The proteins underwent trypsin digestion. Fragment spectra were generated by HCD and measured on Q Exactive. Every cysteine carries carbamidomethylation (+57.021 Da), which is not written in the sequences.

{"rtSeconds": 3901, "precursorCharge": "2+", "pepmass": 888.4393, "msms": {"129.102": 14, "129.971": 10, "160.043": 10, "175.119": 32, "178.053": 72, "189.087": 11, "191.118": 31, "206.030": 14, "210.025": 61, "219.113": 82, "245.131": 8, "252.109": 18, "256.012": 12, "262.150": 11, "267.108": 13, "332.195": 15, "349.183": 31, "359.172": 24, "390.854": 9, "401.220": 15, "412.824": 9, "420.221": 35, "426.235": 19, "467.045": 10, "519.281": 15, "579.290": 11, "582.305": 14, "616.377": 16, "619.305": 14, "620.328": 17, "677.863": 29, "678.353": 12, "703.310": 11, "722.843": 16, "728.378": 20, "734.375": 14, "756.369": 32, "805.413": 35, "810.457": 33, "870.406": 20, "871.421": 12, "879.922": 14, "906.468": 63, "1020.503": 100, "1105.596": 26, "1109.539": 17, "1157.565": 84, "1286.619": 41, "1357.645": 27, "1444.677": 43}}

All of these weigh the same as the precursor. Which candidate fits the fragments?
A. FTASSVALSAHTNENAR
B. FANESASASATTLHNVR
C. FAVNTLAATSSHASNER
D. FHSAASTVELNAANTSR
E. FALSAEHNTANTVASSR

Candidate E. Matched fragment ions of the b and y series: 1 for A, 2 for B, 2 for C, 5 for D and 21 for E.

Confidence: 0.99
Fragment assignments:
1020.503: y10
1157.565: y11
219.113: b2
906.468: y9
1444.677: y14
1286.619: y12
420.221: y4
805.413: y8
175.119: y1
756.369: b7
349.183: y3
191.118: a2
1357.645: y13
870.406: b8
252.109: HN internal
620.328: y6
722.843: y14^2+
332.195: b3
519.281: y5
401.220: b4-H2O
879.922: prec-NH3^2+
619.305: b6
734.375: y7
267.108: EH internal
579.290: y11^2+
262.150: y2